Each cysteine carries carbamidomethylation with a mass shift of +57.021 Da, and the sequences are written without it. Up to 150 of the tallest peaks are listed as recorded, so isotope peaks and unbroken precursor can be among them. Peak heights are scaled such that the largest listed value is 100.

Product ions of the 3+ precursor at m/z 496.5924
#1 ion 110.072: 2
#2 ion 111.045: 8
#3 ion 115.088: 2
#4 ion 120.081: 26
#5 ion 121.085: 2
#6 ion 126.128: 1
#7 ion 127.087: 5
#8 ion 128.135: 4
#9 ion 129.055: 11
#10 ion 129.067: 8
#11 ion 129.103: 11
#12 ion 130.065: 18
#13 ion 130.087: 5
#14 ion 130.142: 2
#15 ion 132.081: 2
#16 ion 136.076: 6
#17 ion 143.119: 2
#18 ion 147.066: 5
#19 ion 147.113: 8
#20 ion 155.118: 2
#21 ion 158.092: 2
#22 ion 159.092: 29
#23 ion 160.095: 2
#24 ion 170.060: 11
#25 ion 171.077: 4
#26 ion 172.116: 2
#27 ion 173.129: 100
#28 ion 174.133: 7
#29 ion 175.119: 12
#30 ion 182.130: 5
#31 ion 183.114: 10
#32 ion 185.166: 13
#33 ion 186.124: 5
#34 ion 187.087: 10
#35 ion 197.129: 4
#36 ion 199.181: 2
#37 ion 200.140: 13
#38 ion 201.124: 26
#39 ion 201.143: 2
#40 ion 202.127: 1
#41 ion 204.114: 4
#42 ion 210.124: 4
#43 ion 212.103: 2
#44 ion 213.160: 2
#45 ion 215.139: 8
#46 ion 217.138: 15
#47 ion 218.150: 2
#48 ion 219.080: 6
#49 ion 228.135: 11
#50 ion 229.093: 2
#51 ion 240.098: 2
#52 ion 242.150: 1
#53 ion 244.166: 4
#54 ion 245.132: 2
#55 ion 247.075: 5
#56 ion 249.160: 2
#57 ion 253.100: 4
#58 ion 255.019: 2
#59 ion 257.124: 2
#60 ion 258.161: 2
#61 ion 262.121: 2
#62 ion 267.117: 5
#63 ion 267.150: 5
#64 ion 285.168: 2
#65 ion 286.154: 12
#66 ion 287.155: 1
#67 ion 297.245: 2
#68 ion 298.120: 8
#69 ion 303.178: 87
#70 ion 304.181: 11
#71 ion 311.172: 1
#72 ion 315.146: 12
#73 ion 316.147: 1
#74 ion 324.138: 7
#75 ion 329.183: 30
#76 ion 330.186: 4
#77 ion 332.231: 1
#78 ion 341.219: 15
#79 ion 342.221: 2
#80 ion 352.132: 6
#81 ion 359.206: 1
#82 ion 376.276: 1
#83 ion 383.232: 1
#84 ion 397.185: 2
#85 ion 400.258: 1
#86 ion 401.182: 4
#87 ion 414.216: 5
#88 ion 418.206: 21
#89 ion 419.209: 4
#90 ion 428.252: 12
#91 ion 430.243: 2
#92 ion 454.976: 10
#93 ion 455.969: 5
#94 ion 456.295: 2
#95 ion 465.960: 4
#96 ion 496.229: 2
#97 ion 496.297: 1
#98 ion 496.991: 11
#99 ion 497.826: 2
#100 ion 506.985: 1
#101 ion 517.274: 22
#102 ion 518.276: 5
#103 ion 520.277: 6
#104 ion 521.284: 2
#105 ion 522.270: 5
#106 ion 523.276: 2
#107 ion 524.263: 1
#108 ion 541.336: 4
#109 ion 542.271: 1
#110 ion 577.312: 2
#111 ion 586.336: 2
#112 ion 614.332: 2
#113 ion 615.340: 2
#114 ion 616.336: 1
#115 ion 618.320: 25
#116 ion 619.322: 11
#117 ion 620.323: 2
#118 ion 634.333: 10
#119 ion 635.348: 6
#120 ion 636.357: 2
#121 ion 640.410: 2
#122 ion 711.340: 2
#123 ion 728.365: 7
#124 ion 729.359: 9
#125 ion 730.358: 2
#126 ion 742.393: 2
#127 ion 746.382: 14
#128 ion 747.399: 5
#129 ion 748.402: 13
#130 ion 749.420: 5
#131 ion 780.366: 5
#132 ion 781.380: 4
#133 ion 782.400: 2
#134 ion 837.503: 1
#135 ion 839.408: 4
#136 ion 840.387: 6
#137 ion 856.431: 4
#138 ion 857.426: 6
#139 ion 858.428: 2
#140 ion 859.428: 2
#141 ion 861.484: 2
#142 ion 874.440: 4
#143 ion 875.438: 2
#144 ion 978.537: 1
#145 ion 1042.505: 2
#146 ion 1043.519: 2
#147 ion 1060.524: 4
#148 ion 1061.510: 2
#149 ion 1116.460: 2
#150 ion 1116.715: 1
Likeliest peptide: SLQVWQQTVDQR (firm, 99%)
Elemental formula: C64H102N20O21; Mass error: +1.7 ppm; Matched intensity: 56%; Organism: Homo sapiens; Observed mass: 1486.755 Da; Order taken from the database: S1-L2
Fragment annotation: [(158.092, "y1-NH3"), (159.092, "immonium W"), (160.095, "immonium W isotope"), (173.129, "a2"), (174.133, "a2 isotope"), (175.119, "y1"), (183.114, "b2-H2O"), (200.140, "int QV-CO"), (201.124, "b2"), (201.143, "int QV-CO isotope"), (202.127, "b2 isotope"), (228.135, "int QV"), (242.150, "int LQ"), (257.124, "int QQ"), (285.168, "y2-H2O"), (286.154, "y2-NH3"), (287.155, "y2-NH3 isotope"), (303.178, "y2"), (304.181, "y2 isotope"), (311.172, "b3-H2O"), (315.146, "int WQ"), (316.147, "int WQ isotope"), (329.183, "b3"), (330.186, "b3 isotope"), (341.219, "int LQV"), (342.221, "int LQV isotope"), (400.258, "a4"), (401.182, "y3-NH3"), (414.216, "int QVW"), (418.206, "y3"), (419.209, "y3 isotope"), (428.252, "b4"), (517.274, "y4"), (518.276, "y4 isotope"), (542.271, "int QVWQ"), (586.336, "a5"), (614.332, "b5"), (618.320, "y5"), (619.322, "y5 isotope"), (620.323, "y5 2nd isotope"), (728.365, "y6-H2O"), (729.359, "y6-NH3"), (730.358, "y6-NH3 isotope"), (742.393, "b6"), (746.382, "y6"), (856.431, "y7-H2O"), (874.440, "y7"), (875.438, "y7 isotope"), (1042.505, "y8-H2O"), (1060.524, "y8")]

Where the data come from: The sample was obtained from Homo sapiens. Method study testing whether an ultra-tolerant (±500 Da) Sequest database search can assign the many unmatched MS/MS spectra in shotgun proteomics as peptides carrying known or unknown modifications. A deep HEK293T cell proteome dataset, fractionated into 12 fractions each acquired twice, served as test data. Conditions of this sample: strain: HEK293T; material: cells; method: Q Exactive, data-dependent MS/MS. The digesting enzyme was trypsin. Fragmented by HCD.